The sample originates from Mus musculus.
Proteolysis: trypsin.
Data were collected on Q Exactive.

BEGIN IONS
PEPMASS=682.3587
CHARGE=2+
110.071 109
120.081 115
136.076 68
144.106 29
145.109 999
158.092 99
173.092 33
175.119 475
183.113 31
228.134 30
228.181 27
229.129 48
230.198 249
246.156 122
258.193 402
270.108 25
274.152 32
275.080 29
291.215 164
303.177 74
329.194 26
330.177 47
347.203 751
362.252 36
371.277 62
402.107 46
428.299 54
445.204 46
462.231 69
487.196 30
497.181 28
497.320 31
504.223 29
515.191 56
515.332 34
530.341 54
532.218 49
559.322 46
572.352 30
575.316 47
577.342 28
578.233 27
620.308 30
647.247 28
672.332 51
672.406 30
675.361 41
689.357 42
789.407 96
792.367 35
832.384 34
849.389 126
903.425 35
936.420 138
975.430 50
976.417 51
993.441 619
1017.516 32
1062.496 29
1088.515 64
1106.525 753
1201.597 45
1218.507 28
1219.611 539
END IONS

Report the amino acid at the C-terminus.
Arginine [R].

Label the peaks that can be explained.
175.119 (y1); 246.156 (y2); 347.203 (y3); 462.231 (y4); 575.316 (y5); 689.357 (y6); 792.367 (y7); 849.389 (y8); 936.420 (y9); 993.441 (y10); 1106.525 (y11); 258.193 (b1); 371.277 (b2); 428.299 (b3); 515.332 (b4); 572.352 (b5); 675.361 (b6); 789.407 (b7); 1017.516 (b9); 158.092 (y1-17); 229.129 (y2-17); 329.194 (y3-18); 330.177 (y3-17); 445.204 (y4-17); 672.332 (y6-17); 975.430 (y10-18); 976.417 (y10-17); 1088.515 (y11-18); 497.320 (b4-18); 230.198 (a1); 173.092 (TA internal); 228.134 (NL internal); 275.080 (GCN internal); 145.109 (tag ion)

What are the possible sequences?
- [iTRAQ4plex]-IIGSGCNLDTAR | 0.99

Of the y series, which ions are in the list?
y1, y2, y3, y4, y5, y6, y7, y8, y9, y10 and y11.

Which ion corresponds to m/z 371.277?
Assignment for m/z 371.277: b2, i.e. the first 2 residues (II), charge 1+.